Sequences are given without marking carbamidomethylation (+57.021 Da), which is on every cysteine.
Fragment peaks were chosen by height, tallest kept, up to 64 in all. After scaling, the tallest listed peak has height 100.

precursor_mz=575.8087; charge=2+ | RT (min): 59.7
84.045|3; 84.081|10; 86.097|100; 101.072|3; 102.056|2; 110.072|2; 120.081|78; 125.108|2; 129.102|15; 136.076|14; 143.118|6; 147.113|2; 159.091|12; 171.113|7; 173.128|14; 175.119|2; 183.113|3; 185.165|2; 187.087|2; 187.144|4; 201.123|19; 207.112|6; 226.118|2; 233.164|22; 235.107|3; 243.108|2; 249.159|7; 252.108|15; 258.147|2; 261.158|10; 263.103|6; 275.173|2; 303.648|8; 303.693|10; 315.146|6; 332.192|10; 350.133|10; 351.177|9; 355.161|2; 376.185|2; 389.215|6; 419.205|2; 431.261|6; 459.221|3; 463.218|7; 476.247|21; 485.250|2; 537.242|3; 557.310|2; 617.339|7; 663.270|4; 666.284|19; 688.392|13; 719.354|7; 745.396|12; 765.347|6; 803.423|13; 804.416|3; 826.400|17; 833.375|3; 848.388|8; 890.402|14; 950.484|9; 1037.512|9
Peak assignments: 86.097 Imm-L/I, 120.081 Imm-F, 476.247 y4, 201.123 b2, 129.102 y1-H2O, 173.128 a2, 688.392 y6, 803.423 y7, 350.133 SFD internal, 84.081 Imm-K-NH3, 1037.512 y9, 950.484 y8, 463.218 b4, 207.112 SF-CO internal, 389.215 y3, 263.103 FD internal, 183.113 b2-H2O, 84.045 Imm-Q-NH3, 235.107 SF internal, 101.072 Imm-Q, 459.221 y4-NH3, 376.185 FDI internal, 275.173 y2, 147.113 y1, 243.108 NQ internal, 258.147 y2-NH3, 557.310 y5-H2O
Peptide call: LSFDIVSNQK
Confidence: near certain
Close rivals: none close
Modified residues: none | Molecular formula: C51H83N13O17 | Theoretical neutral mass: 1149.6030 Da | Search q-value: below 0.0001 | Source protein: DNA polymerase III PolC-type (polC, Q8DWE0) | Organism: Streptococcus mutans | Precursor neutral mass: 1149.603 Da
Further peaks fit a co-eluting peptide: NHVGEEVTIGAWVANK [z=3] - 252.108 b2, 261.158 y2, 332.192 y3, 351.177 b3, 431.261 y4, 537.242 b5, 617.339 y5, 666.284 b6, 745.396 y7, 765.347 b7

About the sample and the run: Organism(s): Streptococcus mutans serotype C. The sample: material: cytoplasmic membrane; medium: Terleckyj defined medium; genotype: wild type. The peptides result from digestion with trypsin. What were the spectra measured on? Q Exactive HF.